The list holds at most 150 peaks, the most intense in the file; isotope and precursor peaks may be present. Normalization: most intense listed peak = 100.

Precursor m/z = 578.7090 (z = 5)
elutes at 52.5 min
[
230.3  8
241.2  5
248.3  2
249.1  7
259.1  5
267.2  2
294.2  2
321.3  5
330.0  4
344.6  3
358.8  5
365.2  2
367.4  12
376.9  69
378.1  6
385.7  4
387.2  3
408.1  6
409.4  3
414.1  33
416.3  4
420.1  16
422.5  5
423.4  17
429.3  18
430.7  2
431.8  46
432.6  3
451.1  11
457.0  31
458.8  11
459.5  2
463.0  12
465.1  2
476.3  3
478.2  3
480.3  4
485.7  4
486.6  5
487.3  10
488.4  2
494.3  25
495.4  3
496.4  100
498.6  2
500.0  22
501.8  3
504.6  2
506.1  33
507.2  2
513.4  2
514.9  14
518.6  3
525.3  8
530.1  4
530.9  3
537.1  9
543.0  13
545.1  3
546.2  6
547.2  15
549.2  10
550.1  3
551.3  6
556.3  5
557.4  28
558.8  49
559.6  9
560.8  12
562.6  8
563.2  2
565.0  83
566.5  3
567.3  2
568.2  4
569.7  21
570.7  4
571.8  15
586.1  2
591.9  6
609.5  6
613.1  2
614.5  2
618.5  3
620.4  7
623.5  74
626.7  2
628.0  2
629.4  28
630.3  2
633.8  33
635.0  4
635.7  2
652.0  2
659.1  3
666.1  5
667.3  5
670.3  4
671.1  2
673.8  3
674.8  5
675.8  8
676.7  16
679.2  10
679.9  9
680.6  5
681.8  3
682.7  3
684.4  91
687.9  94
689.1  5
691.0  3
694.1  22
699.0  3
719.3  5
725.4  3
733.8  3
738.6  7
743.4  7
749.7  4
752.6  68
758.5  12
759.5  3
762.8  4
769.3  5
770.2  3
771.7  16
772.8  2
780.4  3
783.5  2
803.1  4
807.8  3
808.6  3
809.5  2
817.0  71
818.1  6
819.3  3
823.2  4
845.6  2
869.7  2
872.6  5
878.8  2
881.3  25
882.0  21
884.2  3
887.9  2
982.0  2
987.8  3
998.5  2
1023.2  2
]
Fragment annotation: 367.4 (y2^2+), 431.8 (y3^2+), 496.4 (y4^2+), 565.0 (y5^2+), 694.1 (y7^2+), 758.5 (y8^2+), 506.1 (y8^3+), 549.2 (y9^3+), 423.4 (b3^2+), 458.8 (b4^2+), 494.3 (b5^2+), 558.8 (b6^2+), 623.5 (b7^2+), 687.9 (b8^2+), 752.6 (b9^2+), 817.0 (b10^2+), 881.3 (b11^2+), 633.8 (b12^3+)
Candidates, best first:
1) [TMT6plex]-K[TMT6plex]EEAAEEEEEEHEEK[TMT6plex]K[TMT6plex] 0.99
Mods: a TMT 6/10/11-plex tag on the N-terminus, a TMT 6/10/11-plex tag on K1, a TMT 6/10/11-plex tag on K15 and a TMT 6/10/11-plex tag on K16 | Elemental formula: C112[13C]16H205N25[15N]4O45 | Calculated monoisotopic mass: 2888.5063 Da | Matched intensity: 45% | Bonds covered: 12 of 15 | Protein's organism: Paratrimastix pyriformis | Measured neutral mass: 2888.509 Da | Order not fixed by the main ion series: K1-E3

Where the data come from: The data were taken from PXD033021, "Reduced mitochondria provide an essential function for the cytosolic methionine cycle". Organism of origin: Paratrimastix pyriformis. enzyme=trypsin. Instrument: Orbitrap Fusion; fragmentation: CID. Fragment tolerance: 0.5 m/z.